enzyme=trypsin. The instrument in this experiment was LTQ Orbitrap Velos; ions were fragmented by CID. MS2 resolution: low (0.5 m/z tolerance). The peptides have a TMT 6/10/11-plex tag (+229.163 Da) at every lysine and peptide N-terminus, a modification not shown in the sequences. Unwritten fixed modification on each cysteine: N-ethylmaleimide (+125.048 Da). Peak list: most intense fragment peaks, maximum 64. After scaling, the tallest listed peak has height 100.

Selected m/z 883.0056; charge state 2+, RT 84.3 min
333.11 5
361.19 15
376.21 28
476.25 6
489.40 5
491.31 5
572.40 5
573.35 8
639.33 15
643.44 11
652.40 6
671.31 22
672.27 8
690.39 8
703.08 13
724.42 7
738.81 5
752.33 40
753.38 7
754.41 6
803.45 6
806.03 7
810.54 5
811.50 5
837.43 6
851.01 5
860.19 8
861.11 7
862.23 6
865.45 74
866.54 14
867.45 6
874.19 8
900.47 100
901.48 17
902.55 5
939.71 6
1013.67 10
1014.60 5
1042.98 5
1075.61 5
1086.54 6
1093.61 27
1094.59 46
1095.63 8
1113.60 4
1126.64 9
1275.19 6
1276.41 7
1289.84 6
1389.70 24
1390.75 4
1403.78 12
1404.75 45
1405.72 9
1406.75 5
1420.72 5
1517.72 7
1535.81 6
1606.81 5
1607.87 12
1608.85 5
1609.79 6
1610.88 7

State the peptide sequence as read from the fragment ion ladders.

The precursor has m/z 883.0056 and charge 2+, which gives a neutral mass of 1763.997 Da.

y series, C-terminal residue first, counted from water plus a proton (19.018):
y1 376.21: +357.19 = K(+229.16)
y2 491.31: +115.10 = D
y ion 690.39: +199.08 = a gap that could be A + Q
y ion 803.45: +113.06 = L/I
y ion 900.47: +97.02 = P
y ion 1013.67: +113.20 = L/I
y ion 1126.64: +112.97 = L/I
y ion 1289.84: +163.20 = Y
y ion 1420.72: +130.88 = M
What is left from the last y ion to MH+: 344.28 = D with the terminal +229.16

For the b series, read from the N-terminus and start from a proton (1.007):
b2 476.25: +475.24 = a gap that could be D + M, or F + V, or M(+15.99) + V, after taking off the terminal +229.16
b3 639.33: +163.08 = Y
b4 752.33: +113.00 = L/I
b5 865.45: +113.12 = L/I
b7 1075.61: +210.16 = a gap that could be L/I + P
b ion 1389.70: +314.09 = a gap that could be Q + W
Mass difference, last b ion to MH+ minus H2O: 357.29 = K(+229.16)

Putting the steps together: DMYLLPL<gap 199.08>DK. This is not a full sequence. L is written for L/I.

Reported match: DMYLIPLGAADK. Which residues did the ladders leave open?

GAA weighs 199.096, for the gap of 199.08.
Calculated mass 1763.990 Da; observed 1763.997 Da.

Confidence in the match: 98%
Labelled peaks: 376.21 -> y1, 491.31 -> y2, 690.39 -> y5, 803.45 -> y6, 900.47 -> y7, 1013.67 -> y8, 1126.64 -> y9, 1289.84 -> y10, 1420.72 -> y11, 476.25 -> b2, 639.33 -> b3, 752.33 -> b4, 865.45 -> b5, 1075.61 -> b7, 1389.70 -> b11, 1403.78 -> y11-NH3, 724.42 -> a4, 837.43 -> a5, 753.38 -> b4 isotope, 866.54 -> b5 isotope, 901.48 -> y7 isotope, 1014.60 -> y8 isotope, 1390.75 -> b11 isotope